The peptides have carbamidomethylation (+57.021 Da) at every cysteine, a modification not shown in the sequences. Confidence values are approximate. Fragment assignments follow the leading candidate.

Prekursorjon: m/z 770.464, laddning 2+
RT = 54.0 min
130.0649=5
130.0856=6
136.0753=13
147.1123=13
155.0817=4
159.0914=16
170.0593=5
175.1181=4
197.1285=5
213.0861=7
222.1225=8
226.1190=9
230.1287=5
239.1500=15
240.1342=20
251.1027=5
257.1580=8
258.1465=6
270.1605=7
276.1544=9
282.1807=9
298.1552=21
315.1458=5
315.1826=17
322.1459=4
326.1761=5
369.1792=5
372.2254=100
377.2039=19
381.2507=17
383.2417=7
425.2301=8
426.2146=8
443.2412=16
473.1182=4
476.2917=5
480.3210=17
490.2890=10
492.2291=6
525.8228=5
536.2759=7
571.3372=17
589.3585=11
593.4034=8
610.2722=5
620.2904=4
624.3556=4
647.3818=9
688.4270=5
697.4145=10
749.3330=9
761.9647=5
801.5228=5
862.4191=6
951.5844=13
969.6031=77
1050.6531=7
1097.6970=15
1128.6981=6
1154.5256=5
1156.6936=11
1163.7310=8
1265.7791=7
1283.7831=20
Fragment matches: {"147.1123": "y1", "276.1544": "y2", "377.2039": "y3", "490.2890": "y4", "589.3585": "y5", "688.4270": "y6", "801.5228": "y7", "969.6031": "y9", "1097.6970": "y10", "1283.7831": "y11", "257.1580": "b2", "443.2412": "b3", "571.3372": "b4", "951.5844": "b8", "476.2917": "b8^2", "1050.6531": "b9", "525.8228": "b9^2", "1163.7310": "b10", "697.4145": "b12^2", "130.0856": "y1-NH3", "258.1465": "y2-H2O", "1265.7791": "y11-H2O", "239.1500": "b2-H2O", "240.1342": "b2-NH3", "425.2301": "b3-H2O", "426.2146": "b3-NH3", "761.9647": "precursor-NH3^2", "282.1807": "PAL internal", "315.1458": "QW internal", "315.1826": "WK internal", "381.2507": "PALV internal", "480.3210": "PALVV internal", "593.4034": "PALVVL internal", "159.0914": "imm W"}
Putative peptide: KQWKPALVVLTEK [near certain, 99%]
Calculated monoisotopic mass: 1538.9184 Da | Explained intensity: 60% | Bonds covered: 10 of 12 | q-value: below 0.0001 | Source protein: Beta-1-syntrophin (SNTB1, Q13884) | Position in protein: 339-351 | Taxon: Homo sapiens | Measured neutral mass: 1538.913 Da | Residues the ladder does not order: K1-Q2, P5-A6

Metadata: The sample originates from Homo sapiens. Conditions of this sample: material: retinal pigment epithelium, organelle-enriched fraction; clinical group: early AMD (Minnesota Grading System stage 2). The peptides come from proteins digested with trypsin. Measurements were performed with Orbitrap Fusion Lumos as the instrument.